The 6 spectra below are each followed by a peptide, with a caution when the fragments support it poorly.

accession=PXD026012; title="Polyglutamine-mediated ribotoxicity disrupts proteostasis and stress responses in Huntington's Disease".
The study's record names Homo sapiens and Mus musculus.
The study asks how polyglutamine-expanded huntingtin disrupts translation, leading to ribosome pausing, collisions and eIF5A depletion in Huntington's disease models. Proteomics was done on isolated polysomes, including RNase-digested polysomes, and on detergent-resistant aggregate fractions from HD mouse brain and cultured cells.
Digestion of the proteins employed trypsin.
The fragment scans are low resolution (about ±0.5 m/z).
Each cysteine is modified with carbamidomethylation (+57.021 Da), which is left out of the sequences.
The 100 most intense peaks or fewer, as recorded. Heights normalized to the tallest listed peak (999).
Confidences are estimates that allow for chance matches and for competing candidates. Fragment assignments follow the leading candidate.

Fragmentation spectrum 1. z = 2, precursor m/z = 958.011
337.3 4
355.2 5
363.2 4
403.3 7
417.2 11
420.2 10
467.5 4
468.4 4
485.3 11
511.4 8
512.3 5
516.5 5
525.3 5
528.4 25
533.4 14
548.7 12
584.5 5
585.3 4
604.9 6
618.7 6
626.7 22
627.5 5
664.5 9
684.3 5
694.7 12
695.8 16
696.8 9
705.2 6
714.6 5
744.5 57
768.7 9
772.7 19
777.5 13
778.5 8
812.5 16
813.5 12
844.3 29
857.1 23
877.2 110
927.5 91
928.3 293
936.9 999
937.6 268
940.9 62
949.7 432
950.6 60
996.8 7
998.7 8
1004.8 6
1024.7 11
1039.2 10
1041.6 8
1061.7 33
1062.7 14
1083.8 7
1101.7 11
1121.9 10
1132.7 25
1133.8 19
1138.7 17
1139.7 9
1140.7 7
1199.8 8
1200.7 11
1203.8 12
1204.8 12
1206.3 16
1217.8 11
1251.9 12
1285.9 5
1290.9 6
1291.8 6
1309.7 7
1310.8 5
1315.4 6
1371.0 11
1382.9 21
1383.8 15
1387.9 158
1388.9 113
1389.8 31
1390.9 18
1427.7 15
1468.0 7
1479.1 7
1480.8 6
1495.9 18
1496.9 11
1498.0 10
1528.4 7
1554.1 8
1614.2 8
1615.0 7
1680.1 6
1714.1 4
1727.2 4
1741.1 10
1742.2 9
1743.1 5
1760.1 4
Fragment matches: b4 528.4, b12²⁺ 626.7, y10 1061.7, y10 isotope 1062.7, y11 1132.7, y11 isotope 1133.8, b13 1382.9, b13 isotope 1383.8, y14 1387.9, y14 isotope 1388.9
Rank 1: [Carbamyl]-QISRPSAAGINLMIGSTR (80%); or anything else (20%)

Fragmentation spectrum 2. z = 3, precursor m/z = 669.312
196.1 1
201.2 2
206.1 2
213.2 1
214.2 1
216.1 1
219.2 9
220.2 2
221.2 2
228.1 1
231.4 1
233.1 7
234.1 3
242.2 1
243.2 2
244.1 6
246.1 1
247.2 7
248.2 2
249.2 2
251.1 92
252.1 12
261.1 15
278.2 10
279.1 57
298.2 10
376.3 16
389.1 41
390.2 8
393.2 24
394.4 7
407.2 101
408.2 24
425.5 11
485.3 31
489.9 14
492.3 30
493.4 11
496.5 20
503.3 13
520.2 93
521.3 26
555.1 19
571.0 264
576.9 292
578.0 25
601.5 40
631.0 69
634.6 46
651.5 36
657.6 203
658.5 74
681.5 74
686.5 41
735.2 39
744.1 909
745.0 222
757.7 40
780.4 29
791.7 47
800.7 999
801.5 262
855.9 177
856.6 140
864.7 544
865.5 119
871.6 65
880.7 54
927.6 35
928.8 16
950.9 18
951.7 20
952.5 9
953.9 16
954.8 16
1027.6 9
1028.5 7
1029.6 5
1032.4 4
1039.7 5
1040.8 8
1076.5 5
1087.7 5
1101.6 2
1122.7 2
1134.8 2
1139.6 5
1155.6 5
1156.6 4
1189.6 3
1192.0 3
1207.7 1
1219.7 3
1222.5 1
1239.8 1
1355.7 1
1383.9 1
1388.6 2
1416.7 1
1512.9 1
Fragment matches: a2 251.1, b2 279.1, b3-H2O 389.1, b3-H2O isotope 390.2, b3 407.2, b3 isotope 408.2, y12³⁺ 496.5, b4 520.2, b4 isotope 521.3, y14-H2O³⁺ or y14-NH3³⁺ 571.0, y14³⁺ 576.9, y15³⁺ 631.0, y10²⁺ 657.6, y11²⁺ 686.5, y12²⁺ 744.1, b13²⁺ 757.7, y13²⁺ 800.7, y14-NH3²⁺ or y14-H2O²⁺ 855.9, y14²⁺ 864.7
Rank 1: DYQLN[Deamidated]GLNWLAHSWCK (75%); or DYQLNGLN[Deamidated]WLAHSWCK (15%); or anything else (10%)

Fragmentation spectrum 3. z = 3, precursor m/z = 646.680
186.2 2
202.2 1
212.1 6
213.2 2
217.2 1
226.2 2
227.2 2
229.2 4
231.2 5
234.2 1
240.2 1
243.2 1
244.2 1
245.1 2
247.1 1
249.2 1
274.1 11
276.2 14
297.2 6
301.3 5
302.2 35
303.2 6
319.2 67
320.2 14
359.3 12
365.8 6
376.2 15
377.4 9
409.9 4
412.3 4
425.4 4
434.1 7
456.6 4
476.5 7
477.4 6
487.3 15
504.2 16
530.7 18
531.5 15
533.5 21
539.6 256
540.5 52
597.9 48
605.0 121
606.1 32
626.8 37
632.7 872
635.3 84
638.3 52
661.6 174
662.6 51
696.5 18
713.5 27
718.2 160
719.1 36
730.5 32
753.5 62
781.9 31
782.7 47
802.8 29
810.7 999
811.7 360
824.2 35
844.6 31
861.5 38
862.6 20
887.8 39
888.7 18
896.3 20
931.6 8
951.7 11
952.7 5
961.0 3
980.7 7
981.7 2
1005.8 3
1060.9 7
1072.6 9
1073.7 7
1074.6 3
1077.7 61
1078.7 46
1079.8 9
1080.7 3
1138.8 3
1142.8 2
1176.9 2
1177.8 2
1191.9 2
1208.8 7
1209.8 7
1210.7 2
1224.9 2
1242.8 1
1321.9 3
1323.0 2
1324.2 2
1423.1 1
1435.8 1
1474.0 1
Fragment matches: b2-NH3 302.2, b2 319.2, y5 533.5, y10²⁺ 539.6, y11²⁺ 605.0, y12²⁺ 661.6, b6-NH3 713.5, y13²⁺ 718.2, b6 730.5, y7 753.5, y14²⁺ 781.9, y15²⁺ 810.7, b7-NH3 844.6, b7 861.5, b7 isotope 862.6, y10 1077.7, y10 isotope 1078.7
Rank 1: [Carbamyl]-FKGQILMPNIGYGSNKK (55%); or FK[Carbamyl]GQILMPNIGYGSNKK (35%)

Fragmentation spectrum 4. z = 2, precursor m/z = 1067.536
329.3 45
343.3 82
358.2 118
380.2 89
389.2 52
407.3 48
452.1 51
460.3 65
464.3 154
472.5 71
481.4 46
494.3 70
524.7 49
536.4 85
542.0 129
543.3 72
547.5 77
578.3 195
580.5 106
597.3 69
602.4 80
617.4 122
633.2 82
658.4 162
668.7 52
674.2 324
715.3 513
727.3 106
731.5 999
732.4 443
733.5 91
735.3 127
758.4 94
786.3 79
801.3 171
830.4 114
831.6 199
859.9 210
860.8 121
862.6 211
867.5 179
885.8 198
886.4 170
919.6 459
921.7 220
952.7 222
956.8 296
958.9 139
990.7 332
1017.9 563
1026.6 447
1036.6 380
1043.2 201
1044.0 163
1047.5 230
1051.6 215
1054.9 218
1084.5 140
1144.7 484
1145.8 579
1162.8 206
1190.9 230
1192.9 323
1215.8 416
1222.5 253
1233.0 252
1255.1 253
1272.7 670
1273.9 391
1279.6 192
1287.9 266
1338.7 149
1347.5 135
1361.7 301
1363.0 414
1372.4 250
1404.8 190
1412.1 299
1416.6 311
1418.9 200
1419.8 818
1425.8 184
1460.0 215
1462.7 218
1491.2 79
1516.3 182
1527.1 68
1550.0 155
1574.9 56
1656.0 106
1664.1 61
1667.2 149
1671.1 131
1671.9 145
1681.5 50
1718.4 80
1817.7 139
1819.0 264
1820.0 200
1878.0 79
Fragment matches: y4 464.3, b6 715.3, y7 731.5, y7 isotope 732.4, y16²⁺ 831.6, b7 862.6, b8 919.6, b9 990.7, y19²⁺ 1017.9, b10 1047.5, y11 1144.7, y12 1215.8, y13 1272.7, y13 isotope 1273.9, y14 1419.8
Rank 1: [Carbamyl]-GWGELEFGAGDLQGPLFGLK (85%); or anything else (15%)
Chemical formula: C99H144N24O29
Theoretical neutral mass: 2133.0531 Da
Explained intensity: 33%

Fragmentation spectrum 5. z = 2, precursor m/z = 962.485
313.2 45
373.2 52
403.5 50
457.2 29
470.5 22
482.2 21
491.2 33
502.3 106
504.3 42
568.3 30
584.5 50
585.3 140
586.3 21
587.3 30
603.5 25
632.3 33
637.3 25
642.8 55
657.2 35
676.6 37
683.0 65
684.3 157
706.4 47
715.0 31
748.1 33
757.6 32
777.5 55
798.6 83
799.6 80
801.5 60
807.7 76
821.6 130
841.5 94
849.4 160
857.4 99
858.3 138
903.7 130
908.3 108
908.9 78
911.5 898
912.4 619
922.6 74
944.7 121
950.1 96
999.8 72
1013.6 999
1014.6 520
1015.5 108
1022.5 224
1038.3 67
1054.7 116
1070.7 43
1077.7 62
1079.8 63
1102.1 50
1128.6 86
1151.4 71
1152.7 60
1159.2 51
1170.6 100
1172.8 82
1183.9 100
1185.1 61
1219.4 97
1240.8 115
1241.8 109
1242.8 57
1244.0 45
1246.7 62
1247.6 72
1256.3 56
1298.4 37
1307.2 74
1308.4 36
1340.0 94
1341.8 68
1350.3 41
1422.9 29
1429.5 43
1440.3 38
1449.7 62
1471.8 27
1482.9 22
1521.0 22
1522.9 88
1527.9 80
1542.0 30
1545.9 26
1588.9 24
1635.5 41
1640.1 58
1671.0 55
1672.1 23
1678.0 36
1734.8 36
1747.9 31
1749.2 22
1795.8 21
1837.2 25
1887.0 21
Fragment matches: no ion series assigned
Rank 1: no confident match

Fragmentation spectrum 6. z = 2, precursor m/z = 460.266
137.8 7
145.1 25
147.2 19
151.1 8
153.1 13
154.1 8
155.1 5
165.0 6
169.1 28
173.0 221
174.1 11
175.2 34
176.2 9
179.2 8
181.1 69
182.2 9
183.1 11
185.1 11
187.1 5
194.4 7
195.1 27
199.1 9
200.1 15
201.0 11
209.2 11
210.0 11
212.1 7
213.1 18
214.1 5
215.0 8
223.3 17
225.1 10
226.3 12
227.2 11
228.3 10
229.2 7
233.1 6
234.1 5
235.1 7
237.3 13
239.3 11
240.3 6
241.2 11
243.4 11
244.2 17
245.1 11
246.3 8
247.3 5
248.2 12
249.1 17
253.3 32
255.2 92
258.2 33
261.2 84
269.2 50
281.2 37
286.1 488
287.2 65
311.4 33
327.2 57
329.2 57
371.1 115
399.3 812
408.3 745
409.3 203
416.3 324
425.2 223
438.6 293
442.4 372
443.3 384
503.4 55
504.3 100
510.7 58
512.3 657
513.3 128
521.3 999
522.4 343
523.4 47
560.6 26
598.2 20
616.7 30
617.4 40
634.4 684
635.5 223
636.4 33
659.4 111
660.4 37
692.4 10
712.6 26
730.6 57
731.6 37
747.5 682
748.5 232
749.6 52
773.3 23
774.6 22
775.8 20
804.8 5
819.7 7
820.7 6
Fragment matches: a1 145.1, b1 173.0, a2 258.2, y2 261.2, b2-NH3 269.2, b2 286.1, b3 399.3, y3 408.3, y3 isotope 409.3, y4-NH3 504.3, b4 512.3, b4 isotope 513.3, y4 521.3, y4 isotope 522.4, y5-NH3 617.4, y5 634.4, y5 isotope 635.5, b5 659.4, b5 isotope 660.4, y6 747.5, y6 isotope 748.5, b6 773.3
Rank 1: [Carbamyl]-ELLIFNK (90%)
Chemical formula: C43H70N10O12
Theoretical neutral mass: 918.5175 Da
Explained intensity: 68%